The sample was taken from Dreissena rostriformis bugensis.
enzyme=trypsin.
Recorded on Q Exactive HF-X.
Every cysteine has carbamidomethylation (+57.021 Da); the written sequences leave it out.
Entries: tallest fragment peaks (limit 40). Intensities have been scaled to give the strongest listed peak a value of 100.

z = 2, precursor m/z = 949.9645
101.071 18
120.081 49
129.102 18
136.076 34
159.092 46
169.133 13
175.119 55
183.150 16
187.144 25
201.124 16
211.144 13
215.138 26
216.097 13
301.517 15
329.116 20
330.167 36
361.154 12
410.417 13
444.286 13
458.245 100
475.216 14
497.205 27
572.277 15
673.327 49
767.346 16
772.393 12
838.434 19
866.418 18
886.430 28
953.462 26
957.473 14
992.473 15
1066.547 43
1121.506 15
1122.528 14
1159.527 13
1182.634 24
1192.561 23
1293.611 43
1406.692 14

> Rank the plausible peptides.
TLDYLTAEEEYIPWR
Assignment confidence: near certain

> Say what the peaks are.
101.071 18 n/a
120.081 49 n/a
129.102 18 n/a
136.076 34 imm(Y)
159.092 46 imm(W)
169.133 13 n/a
175.119 55 y1
183.150 16 int. IP-CO
187.144 25 a2
201.124 16 n/a
211.144 13 int. IP
215.138 26 b2
216.097 13 n/a
301.517 15 n/a
329.116 20 n/a
330.167 36 b3
361.154 12 n/a
410.417 13 n/a
444.286 13 n/a
458.245 100 y3
475.216 14 b4-H2O
497.205 27 n/a
572.277 15 n/a
673.327 49 n/a
767.346 16 n/a
772.393 12 n/a
838.434 19 n/a
866.418 18 n/a
886.430 28 n/a
953.462 26 n/a
957.473 14 n/a
992.473 15 y7
1066.547 43 n/a
1121.506 15 n/a
1122.528 14 n/a
1159.527 13 n/a
1182.634 24 n/a
1192.561 23 y9
1293.611 43 y10
1406.692 14 y11

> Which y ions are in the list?
y1, y3, y7, y9, y10 and y11.

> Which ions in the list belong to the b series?
b2 and b3.

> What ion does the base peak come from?
m/z 458.245: y3, the last 3 residues (PWR), charge 1+.